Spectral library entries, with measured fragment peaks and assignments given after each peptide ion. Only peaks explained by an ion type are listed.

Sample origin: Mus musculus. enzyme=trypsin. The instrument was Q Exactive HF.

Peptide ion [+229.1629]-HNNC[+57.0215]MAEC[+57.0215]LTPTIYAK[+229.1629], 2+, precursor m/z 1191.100
1. 110.072 | 5 <imm H>
2. 133.043 | 4 <imm C(cam)>
3. 171.113 | 4 <int(TP-CO)>
4. 181.098 | 5 <int(TP-H2O)>
5. 199.108 | 6 <int(TP)>
6. 230.171 | 100 <intact tag>
7. 339.235 | 16 <a1+>
8. 367.230 | 28 <b1+>
9. 376.276 | 36 <y1+>
10. 447.314 | 26 <y2+>
11. 453.279 | 4 <a2+>
12. 481.273 | 14 <b2+>
13. 567.321 | 5 <a3+>
14. 595.316 | 14 <b3+>
15. 610.378 | 28 <y3+>
16. 623.754 | 4 <b8++>
17. 723.463 | 8 <y4+>
18. 727.353 | 13 <a4+>
19. 755.348 | 15 <b4+>
20. 858.394 | 9 <a5+>
21. 886.388 | 13 <b5+>
22. 921.563 | 28 <y6+>
23. 957.426 | 11 <b6+>
24. 1022.612 | 6 <y7+>
25. 1086.469 | 13 <b7+>
26. 1218.509 | 5 <a8+>
27. 1246.497 | 7 <b8+>
28. 1359.588 | 4 <b9+>
29. 1442.618 | 4 <b10-H2O+>
How sure: confident, 99%

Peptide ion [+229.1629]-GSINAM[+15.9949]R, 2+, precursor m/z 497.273
1. 112.088 | 15 <imm R-NH3>
2. 158.093 | 28 <y1-NH3+>
3. 175.119 | 62 <y1+>
4. 230.171 | 41 <intact tag>
5. 287.192 | 7 <b1+>
6. 346.229 | 10 <a2+>
7. 374.224 | 28 <b2+>
8. 443.237 | 5 <y4-CH4SO+>
9. 459.314 | 21 <a3+>
10. 465.273 | 100 <precursor-CH4SO++>
11. 487.309 | 34 <b3+>
12. 573.357 | 25 <a4+>
13. 601.352 | 68 <b4+>
14. 644.396 | 19 <a5+>
15. 672.389 | 27 <b5+>
16. 755.425 | 6 <b6-CH4SO+>
How sure: confident, 98%

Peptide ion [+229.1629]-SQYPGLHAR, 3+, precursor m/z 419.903
1. 110.072 | 45 <imm H>
2. 112.088 | 7 <imm R-NH3>
3. 136.076 | 100 <imm Y>
4. 155.082 | 9 <int(PG)>
5. 158.093 | 10 <y1-NH3+>
6. 175.119 | 42 <y1+>
7. 209.103 | 10 <int(HA)>
8. 230.171 | 54 <intact tag>
9. 246.157 | 11 <y2+>
10. 289.209 | 8 <a1+>
11. 308.172 | 7 <int(GLH)>
12. 317.203 | 42 <b1+>
13. 366.189 | 11 <y3-NH3+>
14. 383.215 | 13 <y3+>
15. 417.267 | 26 <a2+>
16. 427.252 | 8 <b2-H2O+>
17. 445.262 | 54 <b2+>
18. 553.322 | 29 <y5+>
19. 580.330 | 14 <a3+>
20. 608.325 | 12 <b3+>
21. 650.375 | 21 <y6+>
How sure: confident, 99%

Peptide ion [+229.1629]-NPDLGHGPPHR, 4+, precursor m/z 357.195
1. 110.072 | 100 <imm H>
2. 155.082 | 6 <int(GP)>
3. 158.093 | 7 <y1-NH3+>
4. 167.093 | 20 <int(GH-CO)>
5. 175.119 | 40 <y1+>
6. 195.088 | 32 <int(GH)>
7. 213.087 | 4 <int(PD)>
8. 230.170 | 51 <intact tag>
9. 234.125 | 4 <y6+++>
10. 235.120 | 7 <int(PH)>
11. 252.110 | 5 <int(GHG)>
12. 312.178 | 9 <y2+>
13. 316.219 | 23 <a1+>
14. 344.213 | 89 <b1+>
15. 350.686 | 7 <y6++>
16. 392.205 | 5 <y3-NH3+>
17. 409.232 | 23 <y3+>
18. 506.284 | 25 <y4+>
19. 546.279 | 6 <y5-NH3+>
20. 556.294 | 21 <b3+>
21. 563.306 | 47 <y5+>
22. 726.397 | 5 <b5+>
How sure: confident, 99%

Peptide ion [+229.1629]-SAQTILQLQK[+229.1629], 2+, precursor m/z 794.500
1. 101.072 | 3 <imm Q>
2. 230.171 | 100 <intact tag>
3. 242.150 | 3 <int(LQ)>
4. 317.202 | 15 <b1+>
5. 360.245 | 5 <a2+>
6. 376.276 | 33 <y1+>
7. 388.239 | 11 <b2+>
8. 487.309 | 3 <y2-NH3+>
9. 488.304 | 5 <a3+>
10. 504.335 | 14 <y2+>
11. 516.299 | 16 <b3+>
12. 589.353 | 6 <a4+>
13. 599.336 | 5 <b4-H2O+>
14. 617.347 | 27 <b4+>
15. 617.419 | 12 <y3+>
16. 702.436 | 8 <a5+>
17. 712.418 | 5 <b5-H2O+>
18. 728.452 | 4 <y4-NH3+>
19. 730.427 | 20 <b5+>
20. 745.479 | 8 <y4+>
21. 843.516 | 14 <b6+>
22. 858.563 | 10 <y5+>
23. 971.568 | 13 <b7+>
How sure: confident, 99%